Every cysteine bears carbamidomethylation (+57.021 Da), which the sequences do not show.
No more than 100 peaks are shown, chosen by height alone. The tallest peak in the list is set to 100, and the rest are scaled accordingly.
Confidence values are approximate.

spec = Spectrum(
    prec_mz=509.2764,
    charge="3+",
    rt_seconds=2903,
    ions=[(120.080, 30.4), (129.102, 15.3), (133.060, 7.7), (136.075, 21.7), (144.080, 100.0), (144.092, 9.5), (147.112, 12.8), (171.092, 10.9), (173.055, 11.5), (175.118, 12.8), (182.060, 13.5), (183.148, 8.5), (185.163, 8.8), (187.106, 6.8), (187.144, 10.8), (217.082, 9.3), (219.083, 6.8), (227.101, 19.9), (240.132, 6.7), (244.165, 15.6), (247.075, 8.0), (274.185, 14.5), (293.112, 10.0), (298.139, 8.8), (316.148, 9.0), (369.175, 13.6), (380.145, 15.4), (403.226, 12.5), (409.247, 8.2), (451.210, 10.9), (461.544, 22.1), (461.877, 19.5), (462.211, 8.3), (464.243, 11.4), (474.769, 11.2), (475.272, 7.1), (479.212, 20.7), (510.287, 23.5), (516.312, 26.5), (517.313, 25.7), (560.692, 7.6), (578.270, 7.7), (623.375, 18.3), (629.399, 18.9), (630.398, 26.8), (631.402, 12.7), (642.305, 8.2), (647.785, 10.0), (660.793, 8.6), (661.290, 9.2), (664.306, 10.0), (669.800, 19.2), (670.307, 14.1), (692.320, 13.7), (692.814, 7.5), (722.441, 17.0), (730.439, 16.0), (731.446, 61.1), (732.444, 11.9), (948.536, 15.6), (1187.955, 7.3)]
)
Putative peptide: VSEYVPEVITYVK [99%]
Formula: C72H112N14O22 | Theoretical neutral mass: 1524.8076 Da | Precursor mass error: -0.1 ppm | Explained intensity: 19% | Bonds covered: 8 of 12 | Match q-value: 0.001 | Protein's organism: Caenorhabditis elegans | Measured neutral mass: 1524.807 Da
Matched peaks:
129.102 → y1-H2O
136.075 → immonium Y
147.112 → y1
187.106 → b2
298.139 → b3-H2O
316.148 → b3
409.247 → y3
474.769 → y8 2+
475.272 → y8 2+ isotope
479.212 → b4
578.270 → b5
623.375 → y5
722.441 → y6
948.536 → y8

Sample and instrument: The sample under study is from Caenorhabditis elegans. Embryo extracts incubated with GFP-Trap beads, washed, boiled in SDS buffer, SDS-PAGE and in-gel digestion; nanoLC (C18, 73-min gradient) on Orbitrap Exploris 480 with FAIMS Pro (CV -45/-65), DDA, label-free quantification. Recorded for this sample: material: embryos; treatment: heat stress (26 °C); extract: GFP-Trap immunoprecipitation. Proteins were proteolysed with trypsin. MS/MS on Orbitrap Exploris 480, fragmentation by HCD.